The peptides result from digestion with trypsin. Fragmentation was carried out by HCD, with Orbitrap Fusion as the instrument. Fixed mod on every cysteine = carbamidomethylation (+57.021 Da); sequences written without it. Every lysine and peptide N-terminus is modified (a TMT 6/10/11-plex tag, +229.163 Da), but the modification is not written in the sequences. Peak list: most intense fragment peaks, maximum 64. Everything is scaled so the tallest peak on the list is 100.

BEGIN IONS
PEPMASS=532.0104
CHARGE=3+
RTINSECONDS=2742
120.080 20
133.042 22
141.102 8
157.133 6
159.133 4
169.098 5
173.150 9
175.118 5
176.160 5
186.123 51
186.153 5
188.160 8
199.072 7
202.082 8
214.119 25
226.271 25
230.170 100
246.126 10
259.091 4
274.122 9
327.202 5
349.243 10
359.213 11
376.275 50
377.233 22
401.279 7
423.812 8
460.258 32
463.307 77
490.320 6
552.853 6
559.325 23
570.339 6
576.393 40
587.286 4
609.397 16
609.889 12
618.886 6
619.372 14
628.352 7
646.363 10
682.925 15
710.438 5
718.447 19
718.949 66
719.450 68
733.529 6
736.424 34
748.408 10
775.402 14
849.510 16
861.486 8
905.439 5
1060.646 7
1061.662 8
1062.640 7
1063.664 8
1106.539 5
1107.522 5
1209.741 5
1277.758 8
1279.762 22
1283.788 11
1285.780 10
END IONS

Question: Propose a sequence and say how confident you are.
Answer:
1. FIEELKK | highly likely, 95%

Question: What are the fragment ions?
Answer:
230.170,cleaved tag
376.275,y1
377.233,b1
120.080,imm. F
609.397,y6++
619.372,b3
609.889,b6++
748.408,b4
349.243,a1
423.812,y3++
861.486,b5
490.320,b2
552.853,y5++
733.529,y2

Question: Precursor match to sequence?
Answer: -1.0 ppm, based on a calculated m/z of 532.0109.

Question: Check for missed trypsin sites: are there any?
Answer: 1 found, after K6.

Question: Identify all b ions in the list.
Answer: b1, b2, b3, b4, b5 and b6.

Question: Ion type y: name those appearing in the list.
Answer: y1, y2, y3, y5 and y6.